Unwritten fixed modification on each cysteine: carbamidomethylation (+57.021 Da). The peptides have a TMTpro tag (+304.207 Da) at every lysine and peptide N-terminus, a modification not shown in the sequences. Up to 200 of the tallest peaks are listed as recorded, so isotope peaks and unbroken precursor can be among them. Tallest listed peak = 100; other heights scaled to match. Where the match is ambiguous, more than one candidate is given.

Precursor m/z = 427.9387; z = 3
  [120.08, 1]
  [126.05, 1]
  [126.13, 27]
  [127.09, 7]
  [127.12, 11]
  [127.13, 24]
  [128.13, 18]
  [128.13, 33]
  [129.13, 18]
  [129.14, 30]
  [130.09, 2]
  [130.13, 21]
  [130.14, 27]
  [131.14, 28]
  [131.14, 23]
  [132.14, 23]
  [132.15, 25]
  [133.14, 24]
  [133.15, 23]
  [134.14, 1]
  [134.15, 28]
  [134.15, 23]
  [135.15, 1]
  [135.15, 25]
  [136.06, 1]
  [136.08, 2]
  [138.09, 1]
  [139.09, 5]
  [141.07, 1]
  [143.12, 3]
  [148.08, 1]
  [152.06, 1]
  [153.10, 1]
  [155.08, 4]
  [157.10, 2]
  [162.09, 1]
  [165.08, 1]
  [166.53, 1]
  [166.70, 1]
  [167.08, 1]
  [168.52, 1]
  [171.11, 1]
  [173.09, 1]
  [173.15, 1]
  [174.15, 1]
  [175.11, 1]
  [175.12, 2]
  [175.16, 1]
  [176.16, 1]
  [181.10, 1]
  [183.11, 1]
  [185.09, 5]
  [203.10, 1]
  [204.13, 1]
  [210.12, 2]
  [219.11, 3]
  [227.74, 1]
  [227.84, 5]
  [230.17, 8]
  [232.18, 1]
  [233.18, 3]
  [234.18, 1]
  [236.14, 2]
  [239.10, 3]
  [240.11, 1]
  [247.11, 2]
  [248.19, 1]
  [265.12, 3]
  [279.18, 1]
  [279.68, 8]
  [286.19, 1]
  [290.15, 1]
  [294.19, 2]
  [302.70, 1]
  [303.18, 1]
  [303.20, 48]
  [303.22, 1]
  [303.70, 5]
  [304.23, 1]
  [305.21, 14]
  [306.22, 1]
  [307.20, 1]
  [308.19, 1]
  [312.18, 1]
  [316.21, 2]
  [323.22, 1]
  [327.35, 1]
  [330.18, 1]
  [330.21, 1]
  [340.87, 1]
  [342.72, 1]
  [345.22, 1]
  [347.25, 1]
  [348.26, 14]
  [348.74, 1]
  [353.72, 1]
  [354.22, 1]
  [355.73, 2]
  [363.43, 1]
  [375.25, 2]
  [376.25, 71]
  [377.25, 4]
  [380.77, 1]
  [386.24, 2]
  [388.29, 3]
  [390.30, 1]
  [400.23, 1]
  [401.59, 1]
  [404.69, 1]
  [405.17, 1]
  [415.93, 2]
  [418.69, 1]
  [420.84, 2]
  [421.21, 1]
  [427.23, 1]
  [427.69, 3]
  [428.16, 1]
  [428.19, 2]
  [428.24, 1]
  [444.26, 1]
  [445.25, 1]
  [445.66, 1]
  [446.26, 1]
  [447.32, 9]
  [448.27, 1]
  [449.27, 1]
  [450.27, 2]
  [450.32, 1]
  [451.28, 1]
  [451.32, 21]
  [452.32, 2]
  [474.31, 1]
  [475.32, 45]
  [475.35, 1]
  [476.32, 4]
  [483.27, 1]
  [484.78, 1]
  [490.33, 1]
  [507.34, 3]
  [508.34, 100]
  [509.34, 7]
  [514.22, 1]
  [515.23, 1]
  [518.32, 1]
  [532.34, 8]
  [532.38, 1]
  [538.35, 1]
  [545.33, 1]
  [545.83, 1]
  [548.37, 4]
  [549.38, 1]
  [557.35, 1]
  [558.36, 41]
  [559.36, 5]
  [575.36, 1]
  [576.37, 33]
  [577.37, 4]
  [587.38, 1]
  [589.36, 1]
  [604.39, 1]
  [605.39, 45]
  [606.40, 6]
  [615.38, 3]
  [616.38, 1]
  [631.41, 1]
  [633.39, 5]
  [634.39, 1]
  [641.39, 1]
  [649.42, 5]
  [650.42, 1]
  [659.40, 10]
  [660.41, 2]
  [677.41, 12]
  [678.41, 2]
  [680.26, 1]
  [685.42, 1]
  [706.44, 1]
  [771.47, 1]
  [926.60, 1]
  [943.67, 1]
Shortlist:
1) AVTTPGK 98%
Chemical formula: C45[13C]14H102N10[15N]4O16; Calculated mass: 1280.7949 Da; Precursor mass error: -0.5 ppm; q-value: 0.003; Species: Homo sapiens; Residues whose order the peaks leave open: none
Marked peaks: y1 = 451.32 | y2 = 508.34 | y3 = 605.39 | y3^2 = 303.20 | y4 = 706.44 | y4^2 = 353.72 | b1 = 376.25 | b2 = 475.32 | b3 = 576.37 | b4 = 677.41 | y2-H2O = 490.33 | y3-H2O = 587.38 | b3-H2O = 558.36 | b4-H2O = 659.40 | a1 = 348.26 | a2 = 447.32 | a3 = 548.37 | a4 = 649.42 | internal PG-CO = 127.09 | internal PG = 155.08 | internal TT-CO = 175.11 | internal TT-H2O = 185.09 | internal TT = 203.10 | tag ion = 305.21 | reporter = 126.13 | reporter = 127.12 | reporter = 127.13 | reporter = 128.13 | reporter = 128.13 | reporter = 129.13 | reporter = 129.14 | reporter = 130.13 | reporter = 130.14 | reporter = 131.14 | reporter = 131.14 | reporter = 132.14 | reporter = 132.15 | reporter = 133.14 | reporter = 133.15 | reporter = 134.14 | reporter = 134.15 | reporter = 134.15 | reporter = 135.15 | reporter = 135.15 | y3^2 M+1 = 303.70 | tag ion M+1 = 306.22 | y4^2 M+1 = 354.22 | b1 M+1 = 377.25 | y1 M+1 = 452.32 | b2 M+1 = 476.32 | y2 M+1 = 509.34 | a3 M+1 = 549.38 | b3-H2O M+1 = 559.36 | b3 M+1 = 577.37 | y3 M+1 = 606.40 | a4 M+1 = 650.42 | b4-H2O M+1 = 660.41 | b4 M+1 = 678.41

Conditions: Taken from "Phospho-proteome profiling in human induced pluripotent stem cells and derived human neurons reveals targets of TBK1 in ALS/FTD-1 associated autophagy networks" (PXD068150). Origin (species): Homo sapiens. Experimental condition: method: TMTpro 18-plex, Orbitrap HCD MS2. Digested with trypsin. Note that fragmentation was by HCD.